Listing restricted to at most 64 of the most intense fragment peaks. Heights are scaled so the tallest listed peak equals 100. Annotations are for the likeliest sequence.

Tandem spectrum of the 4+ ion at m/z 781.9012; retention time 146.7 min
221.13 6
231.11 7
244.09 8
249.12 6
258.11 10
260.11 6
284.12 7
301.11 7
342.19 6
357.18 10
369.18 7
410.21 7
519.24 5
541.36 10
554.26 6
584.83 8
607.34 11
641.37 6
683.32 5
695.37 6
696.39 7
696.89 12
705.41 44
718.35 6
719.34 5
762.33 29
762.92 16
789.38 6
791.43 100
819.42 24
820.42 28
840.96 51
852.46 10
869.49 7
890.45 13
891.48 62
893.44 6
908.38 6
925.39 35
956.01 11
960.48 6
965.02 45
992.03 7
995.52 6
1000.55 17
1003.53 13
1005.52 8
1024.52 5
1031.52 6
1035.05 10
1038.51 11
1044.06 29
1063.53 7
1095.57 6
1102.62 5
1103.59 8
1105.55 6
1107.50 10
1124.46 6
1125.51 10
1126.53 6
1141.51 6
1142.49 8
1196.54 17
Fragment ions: {"y4": 541.36, "y8": 869.49, "y10++": 584.83, "y11++": 641.37, "y12++": 705.41, "y13++": 762.92, "y14++": 791.43, "y15++": 840.96, "y16++": 891.48, "y17++": 965.02, "y18++": 1000.55, "y19++": 1044.06, "b4": 519.24, "b7": 762.33, "b8": 925.39, "b10": 1125.51, "b11": 1196.54, "y8-NH3": 852.46, "y12-H2O++": 696.39, "y12-NH3++": 696.89, "y17-H2O++": 956.01, "y18-NH3++": 992.03, "y19-H2O++": 1035.05, "b10-H2O": 1107.50, "b10-H2O++": 554.26, "int FT-CO": 221.13, "int FT-H2O": 231.11, "int DQ": 244.09, "int FT": 249.12, "int MQ": 260.11, "int GDQ": 301.11, "int DQL": 357.18, "int AAEP": 369.18}
ID: KMQMGGEYLSAFTVGDQLLWGAAEPLRR - 0.99
Organism: Cupriavidus metallidurans; Measured neutral mass: 3123.576 Da
Likely also present: SVADQYAADGYVVLAPDVFWR, 3+, precursor 781.39. Ions: y4 607.34, y6 819.42, y7 890.45, y8 1003.53

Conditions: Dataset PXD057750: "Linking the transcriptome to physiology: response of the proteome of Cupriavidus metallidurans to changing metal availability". Origin (species): Cupriavidus metallidurans CH34. The protein sample was treated with trypsin for digestion. Peptides were fragmented with HCD and the spectra were recorded on Orbitrap Exploris 480.